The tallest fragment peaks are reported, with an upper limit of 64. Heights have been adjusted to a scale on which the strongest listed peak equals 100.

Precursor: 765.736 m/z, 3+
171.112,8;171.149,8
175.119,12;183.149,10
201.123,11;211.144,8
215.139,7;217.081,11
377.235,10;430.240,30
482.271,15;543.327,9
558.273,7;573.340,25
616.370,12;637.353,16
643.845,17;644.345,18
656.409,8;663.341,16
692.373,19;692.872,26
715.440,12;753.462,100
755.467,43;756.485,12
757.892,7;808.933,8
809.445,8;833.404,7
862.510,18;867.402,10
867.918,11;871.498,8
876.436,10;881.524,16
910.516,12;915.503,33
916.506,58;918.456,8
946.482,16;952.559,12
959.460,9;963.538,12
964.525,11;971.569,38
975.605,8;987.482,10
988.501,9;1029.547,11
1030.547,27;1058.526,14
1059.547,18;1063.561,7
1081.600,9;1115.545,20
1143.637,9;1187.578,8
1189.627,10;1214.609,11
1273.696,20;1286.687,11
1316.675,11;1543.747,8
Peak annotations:
y1+ +R 175.119
y4+ +PSA 430.240
y5+ +L 543.327
y6+ +L 656.409
y7+ +P 753.462
y7++ 377.235
y8+ +Q 881.524
y9+ +A 952.559
y10+ +E 1081.600
b9+ 987.482
b10+ +A 1058.526
b11+ +G 1115.545
b11++ 558.273
b12+ +V 1214.609
int(VPER) 482.271
Match: GVPERVDYAAGVEAQPLLPSAR (0.90)
Modified residues: none
Elemental formula: C101H163N29O32
Share of listed intensity explained: 28%
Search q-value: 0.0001
From protein: Cadherin domain-containing protein (100118623, A0A7M7IVW8)
Position in protein: 241-262
Taxon: Nasonia vitripennis

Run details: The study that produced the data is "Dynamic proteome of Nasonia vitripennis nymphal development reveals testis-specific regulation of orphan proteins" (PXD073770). Source organism: Nasonia vitripennis. Proteomic profiling of heads, legs and testes of Nasonia vitripennis males across four successive pupal stages (white, red-eyed white, bicolor, black nymph), with a focus on testis differentiation. Each tissue and stage was sampled as three independent pools of 64 wasps. Enzyme used for proteolysis: trypsin. Note that the instrument was Q Exactive HF.